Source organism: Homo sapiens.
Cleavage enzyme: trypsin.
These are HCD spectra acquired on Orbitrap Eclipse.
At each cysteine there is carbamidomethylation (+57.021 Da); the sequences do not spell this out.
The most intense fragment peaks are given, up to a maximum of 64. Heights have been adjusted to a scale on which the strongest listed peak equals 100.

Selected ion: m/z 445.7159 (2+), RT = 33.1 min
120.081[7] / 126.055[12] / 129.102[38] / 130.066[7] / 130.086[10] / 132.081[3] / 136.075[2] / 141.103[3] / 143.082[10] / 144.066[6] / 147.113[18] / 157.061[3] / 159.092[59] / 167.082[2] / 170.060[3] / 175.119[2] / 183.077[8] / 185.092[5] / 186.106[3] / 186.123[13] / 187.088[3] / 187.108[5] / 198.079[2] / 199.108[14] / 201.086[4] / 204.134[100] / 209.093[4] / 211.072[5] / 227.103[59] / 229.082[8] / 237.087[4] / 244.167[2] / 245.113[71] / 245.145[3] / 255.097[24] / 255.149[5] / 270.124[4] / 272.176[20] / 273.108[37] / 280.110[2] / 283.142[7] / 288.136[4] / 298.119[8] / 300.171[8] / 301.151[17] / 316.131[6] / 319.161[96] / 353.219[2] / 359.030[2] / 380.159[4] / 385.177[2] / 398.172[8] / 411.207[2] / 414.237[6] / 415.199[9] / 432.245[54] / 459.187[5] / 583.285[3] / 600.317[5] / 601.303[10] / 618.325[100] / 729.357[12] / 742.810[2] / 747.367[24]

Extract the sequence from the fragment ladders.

The precursor m/z of 445.7159 at charge 2+ translates to a neutral mass of 889.417 Da.

y series read C-terminus first; origin at water plus a proton (19.018):
y1 147.113: +128.095 = K
y2 204.134: +57.021 = G
y3 319.161: +115.027 = D
y4 432.245: +113.084 = L/I
y5 618.325: +186.080 = W
y6 747.367: +129.042 = E
MH+ exceeds the last y ion by 143.06, corresponding to T with the terminal +42.01

From the N-terminus, the b series, with one proton (1.007) as its origin:
b1 144.066: +143.059 = T with the terminal +42.01
b2 273.108: +129.042 = E
b3 459.187: +186.079 = W

The match is [Acetyl]-TEWLDGK (calculated mass 889.418 Da). Caveat: nothing in these steps tells L from I.

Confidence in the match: fairly high
Fragment ions:
- 147.113: y(1)
- 204.134: y(2)
- 319.161: y(3)
- 432.245: y(4)
- 618.325: y(5)
- 747.367: y(6)
- 144.066: b(1)
- 273.108: b(2)
- 459.187: b(3)
- 129.102: y(1)-H2O
- 130.086: y(1)-NH3
- 186.123: y(2)-H2O
- 187.108: y(2)-NH3
- 301.151: y(3)-H2O
- 414.237: y(4)-H2O
- 600.317: y(5)-H2O
- 601.303: y(5)-NH3
- 729.357: y(6)-H2O
- 255.097: b(2)-H2O
- 245.113: a(2)
- 272.176: WL-CO internal
- 288.136: EW-CO internal
- 298.119: EW-H2O internal
- 300.171: WL internal
- 316.131: EW internal
- 415.199: WLD internal
- 159.092: immonium W